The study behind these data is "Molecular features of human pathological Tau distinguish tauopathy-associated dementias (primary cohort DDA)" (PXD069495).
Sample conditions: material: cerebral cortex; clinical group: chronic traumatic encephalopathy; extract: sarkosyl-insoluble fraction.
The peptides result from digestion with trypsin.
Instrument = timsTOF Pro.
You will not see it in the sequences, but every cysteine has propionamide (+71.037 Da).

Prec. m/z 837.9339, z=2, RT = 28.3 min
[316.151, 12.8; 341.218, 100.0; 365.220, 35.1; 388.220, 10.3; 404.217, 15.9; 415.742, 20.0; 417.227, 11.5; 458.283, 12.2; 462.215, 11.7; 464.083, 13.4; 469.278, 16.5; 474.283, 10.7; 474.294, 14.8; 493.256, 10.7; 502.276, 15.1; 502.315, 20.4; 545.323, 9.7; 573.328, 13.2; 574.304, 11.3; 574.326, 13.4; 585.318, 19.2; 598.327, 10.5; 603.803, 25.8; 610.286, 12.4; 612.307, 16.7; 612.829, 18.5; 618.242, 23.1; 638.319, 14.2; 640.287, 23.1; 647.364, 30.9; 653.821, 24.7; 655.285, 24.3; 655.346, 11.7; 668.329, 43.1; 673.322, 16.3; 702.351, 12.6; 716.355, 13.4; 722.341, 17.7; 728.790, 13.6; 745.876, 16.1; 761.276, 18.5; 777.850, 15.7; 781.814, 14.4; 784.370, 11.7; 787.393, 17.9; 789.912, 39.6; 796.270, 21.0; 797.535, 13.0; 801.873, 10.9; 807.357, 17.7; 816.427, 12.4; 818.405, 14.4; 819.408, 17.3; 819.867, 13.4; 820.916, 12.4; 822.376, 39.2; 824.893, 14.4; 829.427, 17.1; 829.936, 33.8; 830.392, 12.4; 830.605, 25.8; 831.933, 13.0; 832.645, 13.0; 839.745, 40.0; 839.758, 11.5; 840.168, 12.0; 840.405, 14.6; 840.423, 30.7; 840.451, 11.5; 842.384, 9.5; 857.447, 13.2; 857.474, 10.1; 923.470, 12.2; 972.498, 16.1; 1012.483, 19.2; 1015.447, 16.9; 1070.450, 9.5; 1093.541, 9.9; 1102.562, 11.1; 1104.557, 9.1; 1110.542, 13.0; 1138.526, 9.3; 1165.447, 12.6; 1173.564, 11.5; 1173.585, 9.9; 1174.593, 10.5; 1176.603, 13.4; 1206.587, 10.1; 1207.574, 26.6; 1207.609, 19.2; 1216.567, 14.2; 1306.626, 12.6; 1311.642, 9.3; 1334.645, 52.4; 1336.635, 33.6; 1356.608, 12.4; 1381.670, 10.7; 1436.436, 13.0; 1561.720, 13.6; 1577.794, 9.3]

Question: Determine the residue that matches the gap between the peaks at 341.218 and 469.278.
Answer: The spacing of 128.060 matches glutamine (Q), whose residue mass is 128.059.

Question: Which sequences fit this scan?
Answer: PPVAHAGQVYGEQPPK [99%]

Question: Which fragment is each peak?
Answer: y_3 (341.218); b_13 (1334.645); b_4 (365.220); parent-NH3++ iso1 (829.936); b_9-NH3 (840.423); b_12++ (603.803); parent-NH3++ (829.427); y_4 (469.278); b_5 (502.276); y_7 (818.405); y_6-NH3 (638.319); b_14++ (716.355); y_6 (655.346); y_10 (1102.562); a_5 (474.283); y_13 (1381.670); y_5 (598.327); y_11 iso1 (1174.593); b_9 (857.474); b_12 (1206.587); y_11 (1173.585); y_15 (1577.794)